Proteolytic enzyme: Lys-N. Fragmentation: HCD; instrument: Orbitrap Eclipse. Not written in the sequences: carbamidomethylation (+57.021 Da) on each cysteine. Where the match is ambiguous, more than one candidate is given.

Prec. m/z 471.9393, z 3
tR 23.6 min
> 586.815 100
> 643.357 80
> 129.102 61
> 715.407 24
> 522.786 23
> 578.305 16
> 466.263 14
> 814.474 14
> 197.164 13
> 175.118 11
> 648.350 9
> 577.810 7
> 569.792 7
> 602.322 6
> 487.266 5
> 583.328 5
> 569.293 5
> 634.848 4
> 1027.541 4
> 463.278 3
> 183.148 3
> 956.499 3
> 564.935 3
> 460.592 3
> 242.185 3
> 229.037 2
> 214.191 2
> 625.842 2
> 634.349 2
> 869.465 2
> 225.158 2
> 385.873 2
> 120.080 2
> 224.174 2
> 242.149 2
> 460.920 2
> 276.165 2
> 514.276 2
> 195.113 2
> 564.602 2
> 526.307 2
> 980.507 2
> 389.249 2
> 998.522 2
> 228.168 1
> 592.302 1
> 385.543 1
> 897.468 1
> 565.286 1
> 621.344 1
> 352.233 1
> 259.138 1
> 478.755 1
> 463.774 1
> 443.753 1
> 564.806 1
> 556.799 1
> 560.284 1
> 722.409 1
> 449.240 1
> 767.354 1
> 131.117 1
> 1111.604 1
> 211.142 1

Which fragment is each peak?
120.080 immonium F
175.118 y(1)
214.191 a(2)
224.174 b(2)-H2O
225.158 b(2)-NH3
242.149 int. IQ
242.185 b(2)
259.138 y(2)-NH3
276.165 y(2)
352.233 b(3)-H2O
389.249 y(3)
443.753 y(7)++
466.263 p-NH3+++
478.755 y(8)-NH3++
487.266 y(8)++
514.276 y(9)-NH3++
522.786 y(9)++
526.307 y(4)
577.810 y(10)-H2O++
578.305 y(10)-NH3++
583.328 y(5)
586.815 y(10)++
634.349 y(11)-H2O++
634.848 y(11)-NH3++
643.357 y(11)++
722.409 y(6)-NH3
869.465 y(7)-NH3
956.499 y(8)-NH3
1027.541 y(9)-NH3

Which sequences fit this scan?
#1 KIQASFRGHITR (prob. 99%)

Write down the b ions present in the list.
b2.

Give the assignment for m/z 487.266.
The identity of the m/z 487.266 peak is y(8)++: the last 8 residues (SFRGHITR), charge 2+.

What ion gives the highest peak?
Assignment for m/z 586.815: y(10)++, i.e. the last 10 residues (QASFRGHITR), charge 2+.